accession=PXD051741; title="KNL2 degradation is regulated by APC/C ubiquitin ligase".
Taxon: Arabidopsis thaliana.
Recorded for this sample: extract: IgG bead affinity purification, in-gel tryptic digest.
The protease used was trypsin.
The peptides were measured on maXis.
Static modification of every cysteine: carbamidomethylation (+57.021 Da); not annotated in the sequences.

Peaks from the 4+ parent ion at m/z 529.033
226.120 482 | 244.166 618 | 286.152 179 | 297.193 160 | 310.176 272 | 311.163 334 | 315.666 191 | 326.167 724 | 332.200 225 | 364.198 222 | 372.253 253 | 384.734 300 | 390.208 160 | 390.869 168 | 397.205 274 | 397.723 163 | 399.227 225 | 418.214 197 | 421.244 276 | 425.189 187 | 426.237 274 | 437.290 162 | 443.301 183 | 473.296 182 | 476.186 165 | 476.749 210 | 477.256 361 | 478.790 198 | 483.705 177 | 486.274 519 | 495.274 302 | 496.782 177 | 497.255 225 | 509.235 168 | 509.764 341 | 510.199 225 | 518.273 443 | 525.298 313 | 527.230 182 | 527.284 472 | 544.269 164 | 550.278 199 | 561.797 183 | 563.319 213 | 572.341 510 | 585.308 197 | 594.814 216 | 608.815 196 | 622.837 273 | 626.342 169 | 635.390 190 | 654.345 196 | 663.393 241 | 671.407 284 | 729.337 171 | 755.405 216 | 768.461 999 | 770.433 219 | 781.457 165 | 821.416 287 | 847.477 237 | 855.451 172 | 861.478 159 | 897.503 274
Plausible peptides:
* RKPM(+15.99)PTPQTYEPVEAKPK | 99%
Modified residues: oxidation on M4; Molecular formula: C94H153N25O28S; Calculated monoisotopic mass: 2112.1038 Da; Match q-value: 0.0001; Residues whose order the peaks leave open: R1-P5, P7-Q8, P17-K18
Labelled peaks: 244.166 -> y2 | 297.193 -> int AKP | 364.198 -> b6^2 | 372.253 -> y3 | 384.734 -> y7^2 | 397.205 -> int PVEA | 426.237 -> int EAKP | 443.301 -> y4 | 476.749 -> b8^2 | 518.273 -> b9-H2O^2 | 527.284 -> b9^2 | 572.341 -> y5 | 608.815 -> b10^2 | 626.342 -> b5 | 663.393 -> b6-CH4SO | 671.407 -> y6 | 768.461 -> y7 | 897.503 -> y8